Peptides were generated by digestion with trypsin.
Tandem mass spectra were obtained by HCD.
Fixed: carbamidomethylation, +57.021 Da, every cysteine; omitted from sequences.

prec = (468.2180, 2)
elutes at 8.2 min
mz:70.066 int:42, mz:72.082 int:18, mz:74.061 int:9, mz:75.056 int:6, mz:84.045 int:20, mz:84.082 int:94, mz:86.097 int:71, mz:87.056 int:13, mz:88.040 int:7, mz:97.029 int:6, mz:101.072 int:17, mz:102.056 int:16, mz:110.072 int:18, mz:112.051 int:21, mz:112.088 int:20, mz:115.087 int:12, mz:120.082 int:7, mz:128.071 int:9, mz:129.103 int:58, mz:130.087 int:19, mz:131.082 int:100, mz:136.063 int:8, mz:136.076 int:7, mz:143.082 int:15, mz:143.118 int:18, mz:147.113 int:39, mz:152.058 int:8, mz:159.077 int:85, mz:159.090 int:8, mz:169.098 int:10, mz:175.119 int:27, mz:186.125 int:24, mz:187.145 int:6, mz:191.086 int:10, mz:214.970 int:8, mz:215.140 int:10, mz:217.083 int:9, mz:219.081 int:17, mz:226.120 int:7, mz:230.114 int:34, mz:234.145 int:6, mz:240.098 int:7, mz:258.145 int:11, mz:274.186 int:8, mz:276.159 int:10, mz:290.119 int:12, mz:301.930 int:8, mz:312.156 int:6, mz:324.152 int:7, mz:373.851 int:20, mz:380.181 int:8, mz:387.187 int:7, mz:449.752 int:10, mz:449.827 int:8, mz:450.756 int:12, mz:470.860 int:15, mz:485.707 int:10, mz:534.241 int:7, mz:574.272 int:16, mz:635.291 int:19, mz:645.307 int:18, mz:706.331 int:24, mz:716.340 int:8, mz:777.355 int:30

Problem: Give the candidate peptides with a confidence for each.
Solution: SAAATEEEK
Confidence: 99%

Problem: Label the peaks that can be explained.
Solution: {"y1": 147.113, "y2": 276.159, "y4": 534.241, "y5": 635.291, "y6": 706.331, "y7": 777.355, "b2": 159.077, "b3": 230.114, "y1-H2O": 129.103, "y1-NH3": 130.087, "y2-H2O": 258.145, "y3-H2O": 387.187, "y7-H2O++": 380.181, "a2": 131.082, "Imm-T": 74.061, "Imm-E-H2O": 84.045, "Imm-K-NH3": 84.082, "Imm-E": 102.056}